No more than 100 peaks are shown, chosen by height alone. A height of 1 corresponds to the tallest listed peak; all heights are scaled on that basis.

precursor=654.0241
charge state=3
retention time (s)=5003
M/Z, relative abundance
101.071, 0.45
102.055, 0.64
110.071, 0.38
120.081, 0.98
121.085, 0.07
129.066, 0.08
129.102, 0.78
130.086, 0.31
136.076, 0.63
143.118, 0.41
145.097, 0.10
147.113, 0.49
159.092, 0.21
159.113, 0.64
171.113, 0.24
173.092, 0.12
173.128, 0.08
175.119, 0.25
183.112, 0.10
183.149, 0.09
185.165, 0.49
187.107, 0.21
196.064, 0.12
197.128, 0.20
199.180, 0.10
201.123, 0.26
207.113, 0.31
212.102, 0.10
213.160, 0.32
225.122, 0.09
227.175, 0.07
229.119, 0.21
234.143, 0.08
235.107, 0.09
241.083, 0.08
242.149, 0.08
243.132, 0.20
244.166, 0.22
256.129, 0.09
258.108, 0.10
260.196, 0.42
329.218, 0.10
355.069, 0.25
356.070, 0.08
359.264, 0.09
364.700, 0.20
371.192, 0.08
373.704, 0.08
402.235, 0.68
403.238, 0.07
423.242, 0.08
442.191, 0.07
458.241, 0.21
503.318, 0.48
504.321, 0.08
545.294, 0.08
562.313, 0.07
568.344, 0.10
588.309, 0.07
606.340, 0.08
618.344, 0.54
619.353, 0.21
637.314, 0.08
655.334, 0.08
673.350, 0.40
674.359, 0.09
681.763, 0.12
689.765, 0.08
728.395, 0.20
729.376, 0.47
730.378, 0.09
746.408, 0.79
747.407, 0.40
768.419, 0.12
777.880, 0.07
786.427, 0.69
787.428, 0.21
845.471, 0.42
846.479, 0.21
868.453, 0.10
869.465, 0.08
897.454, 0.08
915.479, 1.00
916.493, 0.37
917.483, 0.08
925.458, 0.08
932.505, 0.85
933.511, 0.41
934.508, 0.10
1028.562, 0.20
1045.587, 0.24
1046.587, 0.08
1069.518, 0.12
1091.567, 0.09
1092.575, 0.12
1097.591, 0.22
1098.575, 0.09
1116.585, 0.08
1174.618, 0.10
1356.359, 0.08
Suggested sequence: KTVSEQLELSVQDGSVLK, near certain, 99%
PTMs: none
Molecular formula: C84H146N22O31
Precursor error: -1.0 ppm
Intensity explained: 64%
Bond coverage: 13 of 17
Peak identities: 101.071 (immonium Q), 102.055 (immonium E), 129.102 (y1-H2O), 130.086 (y1-NH3), 147.113 (y1), 159.113 (VS-CO internal), 173.128 (TV-CO internal), 183.112 (TV-H2O internal), 185.165 (VL-CO internal), 187.107 (VS internal), 201.123 (TV internal), 213.160 (VL internal), 225.122 (LE-H2O internal), 242.149 (QL internal), 243.132 (LE internal), 258.108 (EQ internal), 260.196 (y2), 329.218 (b3), 359.264 (y3), 364.700 (y7-H2O²⁺), 371.192 (EQL internal), 373.704 (y7²⁺), 423.242 (y8²⁺), 458.241 (b8²⁺), 503.318 (y5), 504.321 (y5 13C), 545.294 (b5), 618.344 (y6), 619.353 (y6 13C), 673.350 (b6), 674.359 (b6 13C), 728.395 (y7-H2O), 729.376 (b13²⁺), 746.408 (y7), 747.407 (y7 13C), 768.419 (b7-H2O), 786.427 (b7), 787.428 (b7 13C), 845.471 (y8), 846.479 (y8 13C), 897.454 (b8-H2O), 915.479 (b8), 932.505 (y9), 933.511 (y9 13C), 934.508 (y9 13C2), 1028.562 (b9), 1045.587 (y10), 1046.587 (y10 13C), 1097.591 (b10-H2O), 1098.575 (b10-NH3), 1174.618 (y11)

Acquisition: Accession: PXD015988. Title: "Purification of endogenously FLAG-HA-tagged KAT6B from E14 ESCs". Origin (species): Mus musculus. The sample: strain: E14 embryonic stem cells; material: nuclear extract; genotype: endogenous N-terminal FLAG-HA-tagged Kat6b; treatment: FLAG affinity purification, bait KAT6B; extract: anti-FLAG pull-down eluate, in-gel trypsin digest. The proteins had been digested by trypsin. Spectra from Orbitrap Fusion Lumos, fragmentation method HCD.